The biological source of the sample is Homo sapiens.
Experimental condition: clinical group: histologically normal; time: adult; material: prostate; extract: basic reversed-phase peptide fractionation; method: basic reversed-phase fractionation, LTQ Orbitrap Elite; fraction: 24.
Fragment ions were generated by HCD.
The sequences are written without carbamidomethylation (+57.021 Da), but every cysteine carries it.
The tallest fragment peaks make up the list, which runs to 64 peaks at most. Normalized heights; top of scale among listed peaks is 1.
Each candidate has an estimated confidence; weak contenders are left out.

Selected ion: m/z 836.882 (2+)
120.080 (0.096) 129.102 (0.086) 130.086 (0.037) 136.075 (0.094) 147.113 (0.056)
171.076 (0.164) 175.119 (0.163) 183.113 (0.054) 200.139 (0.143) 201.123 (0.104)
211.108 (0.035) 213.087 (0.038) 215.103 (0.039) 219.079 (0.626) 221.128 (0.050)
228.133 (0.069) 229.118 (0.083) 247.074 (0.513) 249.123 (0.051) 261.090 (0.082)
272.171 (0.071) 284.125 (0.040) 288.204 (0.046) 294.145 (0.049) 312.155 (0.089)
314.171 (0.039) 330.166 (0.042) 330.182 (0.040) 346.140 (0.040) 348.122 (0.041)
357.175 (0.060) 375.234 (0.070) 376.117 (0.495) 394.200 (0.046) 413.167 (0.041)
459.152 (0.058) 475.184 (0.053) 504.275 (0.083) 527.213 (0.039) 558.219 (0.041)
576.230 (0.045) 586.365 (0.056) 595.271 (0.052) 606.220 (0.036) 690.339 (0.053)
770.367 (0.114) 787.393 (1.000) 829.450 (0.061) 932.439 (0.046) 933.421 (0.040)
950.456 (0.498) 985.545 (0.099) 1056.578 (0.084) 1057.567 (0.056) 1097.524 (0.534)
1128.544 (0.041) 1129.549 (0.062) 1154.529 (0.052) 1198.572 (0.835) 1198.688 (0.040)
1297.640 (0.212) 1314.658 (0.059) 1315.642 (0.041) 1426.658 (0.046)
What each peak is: immonium F = 120.080; immonium Y = 136.075; y1 = 175.119; internal-VT-18 = 183.113; internal-VT = 201.123; internal-EV-18 = 211.108; a2 = 219.079; internal-TF-28 = 221.128; internal-EV = 229.118; b2 = 247.074; internal-TF = 249.123; internal-ME = 261.090; internal-PGE = 284.125; internal-EVT-18 = 312.155; internal-EVT = 330.166; a3 = 348.122; y3 = 375.234; b3 = 376.117; y7^2 = 394.200; internal-PGEE = 413.167; b4 = 475.184; y4 = 504.275; b5-18 = 558.219; b5 = 576.230; y6 = 690.339; y7-17 = 770.367; y7 = 787.393; y8-18 = 932.439; y8-17 = 933.421; y8 = 950.456; y9 = 1097.524; y10 = 1198.572; y11 = 1297.640
Potential peptides:
* DMEVTFYPGEETVR - 99%
Modifications: none
Calculated mass: 1671.7450 Da
Source protein: Nidogen-2 (NID2, Q14112)
Order taken from the database: D1-M2, G9-E10, T12-V13